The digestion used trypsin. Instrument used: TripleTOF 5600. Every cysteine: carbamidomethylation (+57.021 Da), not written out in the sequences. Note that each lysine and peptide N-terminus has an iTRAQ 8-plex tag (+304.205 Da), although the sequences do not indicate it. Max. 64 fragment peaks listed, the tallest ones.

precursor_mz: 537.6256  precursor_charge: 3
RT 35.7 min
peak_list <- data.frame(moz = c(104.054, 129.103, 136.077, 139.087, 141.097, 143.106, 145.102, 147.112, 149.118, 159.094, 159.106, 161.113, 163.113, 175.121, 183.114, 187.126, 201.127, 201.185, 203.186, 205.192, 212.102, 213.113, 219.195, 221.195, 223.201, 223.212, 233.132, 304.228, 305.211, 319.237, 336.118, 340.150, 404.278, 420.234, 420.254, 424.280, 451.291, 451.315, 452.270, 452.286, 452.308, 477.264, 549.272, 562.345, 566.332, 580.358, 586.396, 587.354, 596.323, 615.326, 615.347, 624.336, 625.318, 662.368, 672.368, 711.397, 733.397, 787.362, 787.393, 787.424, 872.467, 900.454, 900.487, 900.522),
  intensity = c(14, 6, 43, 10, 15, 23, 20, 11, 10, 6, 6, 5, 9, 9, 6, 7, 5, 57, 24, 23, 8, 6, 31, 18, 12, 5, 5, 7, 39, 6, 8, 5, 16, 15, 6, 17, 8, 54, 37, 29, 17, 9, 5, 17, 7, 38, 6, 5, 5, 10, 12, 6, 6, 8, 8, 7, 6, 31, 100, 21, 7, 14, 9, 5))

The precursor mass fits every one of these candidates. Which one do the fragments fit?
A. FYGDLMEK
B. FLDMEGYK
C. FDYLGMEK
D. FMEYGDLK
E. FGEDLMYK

FYGDLMEK (A). Compare the matched b and y ions: 8 for A, 2 for B, 5 for C, 2 for D and 2 for E.

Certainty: 99%
Explained peaks:
ion	m/z
y1	451.315
y2	580.358
y3	711.397
b1	452.286
b2	615.347
b3	672.368
b4	787.393
b5	900.487
y2-H2O	562.345
a1	424.280
a2	587.354
internal YGD	336.118
imm. M	104.054
imm. Y	136.077
tag ion	305.211